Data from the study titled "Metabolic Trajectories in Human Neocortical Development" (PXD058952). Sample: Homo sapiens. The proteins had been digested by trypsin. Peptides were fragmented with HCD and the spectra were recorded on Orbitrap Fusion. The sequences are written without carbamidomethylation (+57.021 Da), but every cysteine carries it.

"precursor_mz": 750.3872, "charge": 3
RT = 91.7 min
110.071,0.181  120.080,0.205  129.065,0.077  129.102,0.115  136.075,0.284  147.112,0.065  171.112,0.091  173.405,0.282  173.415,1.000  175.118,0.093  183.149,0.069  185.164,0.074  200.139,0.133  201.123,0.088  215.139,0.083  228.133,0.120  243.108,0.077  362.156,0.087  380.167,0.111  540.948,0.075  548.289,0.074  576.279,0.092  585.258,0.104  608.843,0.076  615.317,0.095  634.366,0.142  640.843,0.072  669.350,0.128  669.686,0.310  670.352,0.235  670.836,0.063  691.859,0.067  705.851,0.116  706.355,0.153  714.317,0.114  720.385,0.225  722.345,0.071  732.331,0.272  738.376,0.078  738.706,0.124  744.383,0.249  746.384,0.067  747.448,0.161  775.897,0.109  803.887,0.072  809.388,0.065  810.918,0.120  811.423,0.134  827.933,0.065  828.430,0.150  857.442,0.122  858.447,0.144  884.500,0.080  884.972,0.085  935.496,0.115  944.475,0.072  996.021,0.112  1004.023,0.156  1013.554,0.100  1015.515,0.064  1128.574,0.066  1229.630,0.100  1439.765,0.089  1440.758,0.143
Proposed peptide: NQHTLSQPLTDEHLQALFR as its M+1 isotope (prob. 80%) or NQHTLSQ[Deamidated]PLTDEHLQALFR (prob. 10%)
The extra dalton could be deamidation or an isotope peak.
Protein's organism: Homo sapiens
Interpreted peaks for the first candidate: immonium H at 110.071 | immonium F at 120.080 | y1 at 175.118 | b2 at 243.108 | b3-H2O at 362.156 | b3 at 380.167 | y10^2+ at 615.317 | y5 at 634.366 | y17^3+ at 669.350 | y17^3+ 13C at 669.686 | y12^2+ at 720.385 | precursor-NH3^3+ at 744.383 | y6 at 747.448 | y13-NH3^2+ at 775.897 | b7 at 809.388 | y14^2+ at 827.933 | y14^2+ 13C at 828.430 | y7 at 884.500 | y8 at 1013.554 | y9 at 1128.574 | y10 at 1229.630 | y12 at 1439.765 | y12 13C at 1440.758